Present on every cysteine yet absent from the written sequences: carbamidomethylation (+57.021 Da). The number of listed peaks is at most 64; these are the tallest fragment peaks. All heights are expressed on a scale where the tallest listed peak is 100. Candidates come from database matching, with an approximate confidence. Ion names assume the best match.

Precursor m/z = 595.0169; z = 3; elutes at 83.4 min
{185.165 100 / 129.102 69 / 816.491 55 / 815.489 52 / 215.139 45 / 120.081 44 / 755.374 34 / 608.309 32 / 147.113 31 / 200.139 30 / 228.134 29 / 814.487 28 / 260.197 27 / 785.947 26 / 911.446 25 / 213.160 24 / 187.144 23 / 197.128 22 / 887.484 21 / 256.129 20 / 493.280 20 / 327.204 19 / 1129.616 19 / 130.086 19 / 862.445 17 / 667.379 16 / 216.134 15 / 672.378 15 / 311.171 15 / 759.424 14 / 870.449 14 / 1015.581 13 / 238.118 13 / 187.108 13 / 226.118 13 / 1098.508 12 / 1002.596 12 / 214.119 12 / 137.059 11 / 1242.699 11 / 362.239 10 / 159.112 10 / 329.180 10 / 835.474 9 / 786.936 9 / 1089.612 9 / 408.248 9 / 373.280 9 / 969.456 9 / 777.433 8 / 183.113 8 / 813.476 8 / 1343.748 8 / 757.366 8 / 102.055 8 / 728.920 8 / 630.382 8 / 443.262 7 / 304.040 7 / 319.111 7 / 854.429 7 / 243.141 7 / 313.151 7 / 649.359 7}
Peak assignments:
ion	m/z
y1	147.113
y2	260.197
y3	373.280
y3++	187.144
y5	630.382
y6	759.424
y7	887.484
y8	1015.581
y9	1129.616
y10	1242.699
y11	1343.748
y11++	672.378
y12++	728.920
y13++	785.947
y14++	835.474
b2	213.160
b3	327.204
y1-H2O	129.102
y1-NH3	130.086
y7-NH3	870.449
y13-NH3++	777.433
a2	185.165
internal-NLT-H2O	311.171
internal-NLT	329.180
imm. E	102.055
Peptide candidates:
* IVNLTLNKQEQEILK (0.99)
Modifications: none
Molecular formula: C79H139N21O25
Calculated mass: 1782.0251 Da
Matched intensity: 43%
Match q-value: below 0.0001
Measured neutral mass: 1782.029 Da
Another precursor seems to contribute: ELSNKIEDVFDMSKK, 3+, precursor 594.97. Ions: y3 362.239, y4 493.280, y5 608.309, y6 755.374, y9 1098.508

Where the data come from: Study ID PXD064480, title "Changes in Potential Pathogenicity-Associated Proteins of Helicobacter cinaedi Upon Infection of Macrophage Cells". Material from Helicobacter cinaedi CCUG 18818 = ATCC BAA-847 was analysed. The sample: strain: ATCC BAA-847. Proteins were cut into peptides with trypsin. The experiment used Q Exactive HF as its mass spectrometer.